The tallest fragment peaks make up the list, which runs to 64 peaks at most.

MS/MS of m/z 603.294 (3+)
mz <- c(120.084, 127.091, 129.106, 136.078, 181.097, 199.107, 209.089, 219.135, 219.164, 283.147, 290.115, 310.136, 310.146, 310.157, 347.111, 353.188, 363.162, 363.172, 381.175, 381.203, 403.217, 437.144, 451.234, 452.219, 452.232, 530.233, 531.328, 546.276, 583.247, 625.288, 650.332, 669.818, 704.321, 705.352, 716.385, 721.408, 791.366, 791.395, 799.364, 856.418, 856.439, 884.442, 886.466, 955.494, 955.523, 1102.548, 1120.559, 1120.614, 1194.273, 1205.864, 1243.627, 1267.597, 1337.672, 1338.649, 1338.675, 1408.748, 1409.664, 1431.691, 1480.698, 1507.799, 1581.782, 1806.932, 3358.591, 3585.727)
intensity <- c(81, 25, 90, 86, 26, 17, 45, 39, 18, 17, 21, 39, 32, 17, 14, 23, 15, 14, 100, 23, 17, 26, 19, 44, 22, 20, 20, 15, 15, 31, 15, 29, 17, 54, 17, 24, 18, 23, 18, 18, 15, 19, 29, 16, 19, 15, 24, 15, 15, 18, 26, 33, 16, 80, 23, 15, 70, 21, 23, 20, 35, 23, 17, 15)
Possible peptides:
1. EPTAAAM(ox)AYGLHKADVF: 99%
Mods: oxidation on M7 | Chemical formula: C81H122N20O25S | Share of listed intensity explained: 45% | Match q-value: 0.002 | From protein: Heat shock 70 kDa protein 13 (HSPA13, P48723) | Position in protein: 203-219 | Measured neutral mass: 1806.860 Da
Explained peaks: 381.175 -> b4-H2O | 136.078 -> Y immonium | 1338.649 -> y12 | 1409.664 -> y13 | 705.352 -> y13^2 | 209.089 -> b2-H2O | 452.219 -> b5-H2O | 310.136 -> b3-H2O | 1581.782 -> y15 | 1267.597 -> y11 | 625.288 -> y11-H2O^2 | 669.818 -> y12^2 | 886.466 -> y8 | 1120.559 -> y10 | 1480.698 -> y14 | 791.395 -> y15^2 | 290.115 -> int(AAM(ox)) | 199.107 -> a2 | 716.385 -> y6 | 1102.548 -> y10-H2O

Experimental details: The sample material stems from Homo sapiens. The sample: run type: fraction series; strain: IHW09072; material: HLA-homozygous B lymphoblastoid cells; medium: RPMI with 15% fetal bovine serum and sodium pyruvate; extract: HLA-DQ-bound peptides (SPVL3 antibody affinity eluate); fraction: RP-HPLC fraction 23. Was there a digestion step? No, the peptides were measured without protease treatment. The experiment used TripleTOF 5600 as its mass spectrometer.